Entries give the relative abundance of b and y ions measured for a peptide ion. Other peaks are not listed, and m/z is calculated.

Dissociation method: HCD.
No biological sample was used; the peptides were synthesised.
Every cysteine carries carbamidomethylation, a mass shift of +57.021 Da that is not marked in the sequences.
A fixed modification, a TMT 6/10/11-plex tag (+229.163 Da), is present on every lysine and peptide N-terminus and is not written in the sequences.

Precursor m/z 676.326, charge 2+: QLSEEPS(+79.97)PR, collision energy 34
175.1190[30] [y1] 272.1717[100] [y2] 358.2288[30] [b1]
471.3128[16] [b2] 536.2228[7] [y4] 558.3448[11] [b3]
687.3875[27] [b4] 816.4301[70] [b5]

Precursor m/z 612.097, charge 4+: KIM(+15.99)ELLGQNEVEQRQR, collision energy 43
175.1190[100] [y1] 230.1430[4] [y3^2] 294.1722[55] [y4^2]
294.2177[45] [b1^2] 303.1775[32] [y2] 350.7597[25] [b2^2]
358.6935[3] [y5^2] 396.2023[4] [y9^3] 408.2278[35] [y6^2]
424.2774[9] [b3^2] 459.2786[4] [y3] 472.7491[4] [y7^2]
488.7987[34] [b4^2] 529.7705[5] [y8^2] 545.3408[27] [b5^2]
587.3372[15] [y4] 587.4281[10] [b1] 601.8828[16] [b6^2]
622.3105[22] [y10^2] 630.3935[8] [b7^2] 678.8525[15] [y11^2]
694.4228[7] [b8^2] 716.3798[9] [y5] 735.3946[19] [y12^2]
799.9159[10] [y13^2] 815.4482[5] [y6] 1058.5337[3] [y8]
1243.6138[4] [y10]

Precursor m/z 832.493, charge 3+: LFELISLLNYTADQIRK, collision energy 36
343.2543[100] [b1] 376.2757[55] [y1] 387.2634[85] [y4^2]
490.3227[30] [b2] 619.3653[52] [b3] 732.4493[48] [b4]
782.4564[12] [y11^2] 825.9725[36] [y12^2] 845.5334[36] [b5]
882.5145[24] [y13^2] 932.5654[36] [b6] 939.0565[30] [y14^2]
959.5836[15] [y6] 1003.5778[36] [y15^2] 1045.6495[27] [b7]
1060.6312[33] [y7] 1077.1121[30] [y16^2] 1158.7335[18] [b8]
1272.7765[18] [b9] 1337.7374[30] [y9] 1450.8215[30] [y10]
1650.9376[21] [y12]